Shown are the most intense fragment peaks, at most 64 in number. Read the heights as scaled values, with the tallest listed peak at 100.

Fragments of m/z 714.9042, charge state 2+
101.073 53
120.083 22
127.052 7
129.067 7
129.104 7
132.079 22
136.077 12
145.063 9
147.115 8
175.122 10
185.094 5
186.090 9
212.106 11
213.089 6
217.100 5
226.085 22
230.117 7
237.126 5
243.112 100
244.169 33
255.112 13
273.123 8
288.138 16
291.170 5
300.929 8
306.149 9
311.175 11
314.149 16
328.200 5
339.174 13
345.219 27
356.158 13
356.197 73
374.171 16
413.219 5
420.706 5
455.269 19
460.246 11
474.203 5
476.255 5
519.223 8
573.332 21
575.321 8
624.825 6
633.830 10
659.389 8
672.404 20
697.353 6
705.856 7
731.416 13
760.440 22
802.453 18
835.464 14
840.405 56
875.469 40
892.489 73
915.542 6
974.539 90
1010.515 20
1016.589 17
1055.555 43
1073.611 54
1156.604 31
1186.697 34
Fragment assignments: imm. Q 101.073 | y1 175.122 | b2-NH3 226.085 | b2 243.112 | a3 328.200 | b3-NH3 339.174 | b3 356.197 | b4 455.269 | y6 659.389 | y7 760.440 | y8 875.469 | y9 974.539 | y10 1073.611 | y11 1186.697
Match: NQLVVDTSQVAVR, near certain, 99%
Chemical formula: C60H105N19O21; Calculated monoisotopic mass: 1427.7732 Da; Precursor mass error: +14.4 ppm; Matched intensity: 43%; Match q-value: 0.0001; Precursor neutral mass: 1427.794 Da

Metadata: Recorded for this sample: material: bacterial cells; medium: meat simulation medium; time: exponential growth phase. Digestion enzyme: trypsin. Acquisition: HCD on Q Exactive HF-X.